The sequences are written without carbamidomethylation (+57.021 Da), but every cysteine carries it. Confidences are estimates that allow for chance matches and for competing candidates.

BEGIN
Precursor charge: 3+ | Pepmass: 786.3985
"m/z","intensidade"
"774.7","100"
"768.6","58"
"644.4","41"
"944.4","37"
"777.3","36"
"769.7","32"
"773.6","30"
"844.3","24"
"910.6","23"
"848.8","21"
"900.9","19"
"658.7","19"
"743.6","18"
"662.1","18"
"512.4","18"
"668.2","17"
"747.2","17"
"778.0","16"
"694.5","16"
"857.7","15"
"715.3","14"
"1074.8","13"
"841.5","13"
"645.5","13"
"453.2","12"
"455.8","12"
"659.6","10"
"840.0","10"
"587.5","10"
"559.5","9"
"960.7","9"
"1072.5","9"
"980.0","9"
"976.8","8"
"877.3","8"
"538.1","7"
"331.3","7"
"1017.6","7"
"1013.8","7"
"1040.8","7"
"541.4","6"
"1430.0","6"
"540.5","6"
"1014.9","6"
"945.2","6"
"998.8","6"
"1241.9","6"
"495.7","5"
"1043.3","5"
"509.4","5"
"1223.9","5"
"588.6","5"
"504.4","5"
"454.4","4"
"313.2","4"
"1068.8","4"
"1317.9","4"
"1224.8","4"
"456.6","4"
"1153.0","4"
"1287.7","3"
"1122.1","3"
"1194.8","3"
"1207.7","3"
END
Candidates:
#1 EFGHSLGHGIGLEIHEGPMLAR (0.99)
Elemental formula: C104H161N31O30S; Precursor error: -0.4 ppm; Bond coverage: 12 of 21; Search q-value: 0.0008; Protein: Proline dipeptidase (NWMN_1434, A0A0H3KCW8); Stretches of unproven order: G3-H4, G7-H8, G9-I10, G11-E13, P18-R22
Fragment ions: y6 = 644.4, y18²⁺ = 944.4, y7 = 773.6, y16²⁺ = 844.3, y8 = 910.6, y17²⁺ = 900.9, y21³⁺ = 743.6, y12²⁺ = 662.1, y9²⁺ = 512.4, b13²⁺ = 668.2, y14²⁺ = 747.2, y20³⁺ = 694.5, b16²⁺ = 857.7, y6 iso1 = 645.5, b4-H2O = 453.2, y8²⁺ = 455.8, y5 = 587.5, b17-H2O²⁺ = 877.3, b10-H2O = 1017.6, y5 iso1 = 588.6, b4-H2O iso1 = 454.4

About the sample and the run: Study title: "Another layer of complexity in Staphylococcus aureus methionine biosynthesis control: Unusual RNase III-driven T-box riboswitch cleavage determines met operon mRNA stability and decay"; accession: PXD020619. The sample analysed here came from Staphylococcus aureus subsp. aureus str. Newman. Sample details: strain: Newman; material: cells; medium: chemically defined medium without methionine; treatment: methionine addition after methionine deprivation; dose: 10 mM methionine. The digest was prepared with trypsin. Fragments were measured at unit resolution, so match them within 0.5 m/z.